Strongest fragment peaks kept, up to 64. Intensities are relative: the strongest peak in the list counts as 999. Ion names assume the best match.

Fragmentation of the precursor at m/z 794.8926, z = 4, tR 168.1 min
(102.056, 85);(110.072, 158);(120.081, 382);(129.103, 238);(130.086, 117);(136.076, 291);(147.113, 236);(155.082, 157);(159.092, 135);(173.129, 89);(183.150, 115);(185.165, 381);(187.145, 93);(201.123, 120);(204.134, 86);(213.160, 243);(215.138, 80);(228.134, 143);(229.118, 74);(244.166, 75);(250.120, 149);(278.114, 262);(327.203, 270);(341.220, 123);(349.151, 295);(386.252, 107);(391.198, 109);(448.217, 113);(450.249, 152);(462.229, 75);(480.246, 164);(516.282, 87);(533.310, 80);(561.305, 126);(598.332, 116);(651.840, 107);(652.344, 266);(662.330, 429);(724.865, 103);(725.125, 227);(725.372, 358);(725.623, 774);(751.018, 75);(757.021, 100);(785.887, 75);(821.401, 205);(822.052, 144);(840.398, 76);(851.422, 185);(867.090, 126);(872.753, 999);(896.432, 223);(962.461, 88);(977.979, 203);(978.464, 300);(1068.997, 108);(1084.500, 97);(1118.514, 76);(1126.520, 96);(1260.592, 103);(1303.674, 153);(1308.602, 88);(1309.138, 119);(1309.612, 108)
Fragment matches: [(147.113, "y1 +K"), (450.249, "y3 +M[+15.9949]R"), (662.330, "y5 +PD"), (1068.997, "y18++"), (1126.520, "y19++ +D"), (821.401, "y21+++ +PL"), (840.398, "y22+++ +G"), (872.753, "y23+++ +P"), (896.432, "y24+++ +A"), (213.160, "b2 +VL"), (327.203, "b3 +N"), (561.305, "b5 +YA"), (129.103, "y1-H2O"), (130.086, "y1-NH3"), (386.252, "y3-CH4SO"), (598.332, "y5-CH4SO"), (185.165, "a2"), (533.310, "a5"), (349.151, "internal NYA"), (391.198, "internal LNY"), (480.246, "internal PGPLD"), (102.056, "imm E"), (136.076, "imm Y")]
Candidate: VLNYAPGPLDTDMQQLARETSVDPDM[+15.9949]RK
Certainty: very likely, 90%
Formula: C134H218N38O47S2; Calculated monoisotopic mass: 3175.5278 Da; Precursor error: +4.2 ppm; Bond coverage: 11 of 27; Taxon: Homo sapiens; Neutral mass: 3175.541 Da; Order taken from the database: V1-L2, P8-L9, T11-D23, P24-D25, M26-R27

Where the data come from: Sample from Homo sapiens. Experimental condition: method: Q Exactive, LC-MS/MS. Protease: trypsin. The method of fragmentation was HCD.